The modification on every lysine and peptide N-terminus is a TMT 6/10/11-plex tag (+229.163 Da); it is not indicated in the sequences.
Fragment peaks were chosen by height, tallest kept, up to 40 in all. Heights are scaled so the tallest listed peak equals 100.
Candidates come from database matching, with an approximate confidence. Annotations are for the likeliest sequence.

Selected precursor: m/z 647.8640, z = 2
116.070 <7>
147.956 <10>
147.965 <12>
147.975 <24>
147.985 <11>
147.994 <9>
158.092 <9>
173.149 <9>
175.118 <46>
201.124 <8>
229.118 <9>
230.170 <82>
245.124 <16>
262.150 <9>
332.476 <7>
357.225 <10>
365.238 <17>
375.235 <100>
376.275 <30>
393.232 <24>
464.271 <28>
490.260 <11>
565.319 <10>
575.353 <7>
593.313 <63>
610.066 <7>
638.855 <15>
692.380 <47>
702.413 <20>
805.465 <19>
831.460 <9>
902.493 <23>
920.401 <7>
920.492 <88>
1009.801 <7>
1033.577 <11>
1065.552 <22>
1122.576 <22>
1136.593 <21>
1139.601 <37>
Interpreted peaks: 175.118 (y1), 262.150 (y2), 375.235 (y3), 490.260 (y4), 702.413 (y6), 831.460 (y7), 902.493 (y8), 393.232 (b1), 464.271 (b2), 593.313 (b3), 692.380 (b4), 805.465 (b5), 920.492 (b6), 1033.577 (b7), 158.092 (y1-NH3), 245.124 (y2-NH3), 357.225 (y3-H2O), 365.238 (a1), 565.319 (a3), 638.855 (precursor-H2O++), 201.124 (internal LS), 229.118 (internal EV), 230.170 (intact tag)
Ranking:
1. YAEVLDLSR (99%)
PTMs: only the fixed ones | Theoretical neutral mass: 1293.7132 Da | Backbone bonds with an ion: 8 of 8 | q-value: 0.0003 | Species: Canis lupus | Neutral mass: 1293.713 Da | Order not shown by the fragments: none

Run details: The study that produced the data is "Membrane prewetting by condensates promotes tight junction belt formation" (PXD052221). Sample: Canis lupus familiaris. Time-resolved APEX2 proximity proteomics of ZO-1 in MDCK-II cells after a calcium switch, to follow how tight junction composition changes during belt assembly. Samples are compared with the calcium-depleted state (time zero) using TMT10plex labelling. For digestion, trypsin was used. Instrument = Orbitrap Fusion Lumos.